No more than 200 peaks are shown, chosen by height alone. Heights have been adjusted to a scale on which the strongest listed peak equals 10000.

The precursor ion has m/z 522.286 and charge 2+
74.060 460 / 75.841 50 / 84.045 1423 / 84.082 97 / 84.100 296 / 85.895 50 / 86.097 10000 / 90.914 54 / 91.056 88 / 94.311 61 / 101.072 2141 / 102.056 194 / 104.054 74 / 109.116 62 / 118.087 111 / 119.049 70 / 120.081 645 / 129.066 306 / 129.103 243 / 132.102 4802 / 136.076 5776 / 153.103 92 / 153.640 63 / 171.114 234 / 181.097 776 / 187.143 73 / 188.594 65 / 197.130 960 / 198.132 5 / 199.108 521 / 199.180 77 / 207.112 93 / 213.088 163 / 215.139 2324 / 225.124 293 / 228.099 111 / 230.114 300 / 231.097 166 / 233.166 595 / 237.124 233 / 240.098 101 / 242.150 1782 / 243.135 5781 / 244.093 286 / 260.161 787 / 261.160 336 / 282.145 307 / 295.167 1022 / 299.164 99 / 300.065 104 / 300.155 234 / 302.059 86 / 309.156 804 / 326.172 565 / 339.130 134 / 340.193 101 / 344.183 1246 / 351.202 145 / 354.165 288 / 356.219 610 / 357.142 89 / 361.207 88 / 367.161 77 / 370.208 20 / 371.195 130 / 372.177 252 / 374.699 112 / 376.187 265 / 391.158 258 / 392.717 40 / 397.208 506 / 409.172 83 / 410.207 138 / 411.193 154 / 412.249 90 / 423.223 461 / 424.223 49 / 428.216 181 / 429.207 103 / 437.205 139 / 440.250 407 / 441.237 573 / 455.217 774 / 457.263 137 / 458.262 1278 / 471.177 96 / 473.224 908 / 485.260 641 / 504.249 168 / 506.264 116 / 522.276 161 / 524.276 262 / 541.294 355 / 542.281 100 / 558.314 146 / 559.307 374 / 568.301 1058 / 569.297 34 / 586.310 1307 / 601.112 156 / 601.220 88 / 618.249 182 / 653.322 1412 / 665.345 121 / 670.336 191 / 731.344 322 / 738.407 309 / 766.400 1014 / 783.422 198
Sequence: IEIETPTQI
Confidence in the match: very high
PTMs: none | Elemental formula: C46H78N10O17 | Intensity explained: 67% | Bonds covered: 7 of 8 | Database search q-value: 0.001 | Neutral mass: 1042.557 Da | Residues the ladder does not order: I1-E2
Fragment ions:
  132.102 y1
  260.161 y2
  361.207 y3
  458.262 y4
  559.307 y5
  243.135 b2
  356.219 b3
  485.260 b4
  586.310 b5
  242.150 y2-H2O
  344.183 y3-NH3
  440.250 y4-H2O
  441.237 y4-NH3
  541.294 y5-H2O
  542.281 y5-NH3
  670.336 y6-H2O
  783.422 y7-H2O
  225.124 b2-H2O
  568.301 b5-H2O
  766.400 b7-H2O
  215.139 a2
  558.314 a5
  171.114 int(TP-CO)
  181.097 int(TP-H2O)
  199.108 int(TP)
  213.088 int(ET-H2O)
  230.114 int(TQ)
  231.097 int(ET)
  282.145 int(TPT-H2O)
  300.155 int(TPT)
  354.165 int(EIE-H2O)
  372.177 int(EIE)
  428.216 int(TPTQ)
  473.224 int(EIET)
  74.060 imm(T)
  84.045 imm(E-H2O)
  86.097 imm(L/I)
  101.072 imm(Q)
  102.056 imm(E)

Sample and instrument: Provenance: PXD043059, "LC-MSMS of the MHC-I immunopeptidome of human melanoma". Taxon: Homo sapiens. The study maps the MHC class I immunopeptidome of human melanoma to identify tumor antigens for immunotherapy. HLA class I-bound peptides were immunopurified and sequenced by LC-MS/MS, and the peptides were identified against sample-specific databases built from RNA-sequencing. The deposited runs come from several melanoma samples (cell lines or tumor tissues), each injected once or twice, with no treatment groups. Sample conditions: extract: MHC class I immunoprecipitated peptides. Protease treatment was omitted before the peptides were measured. Spectrometer: orbitrap.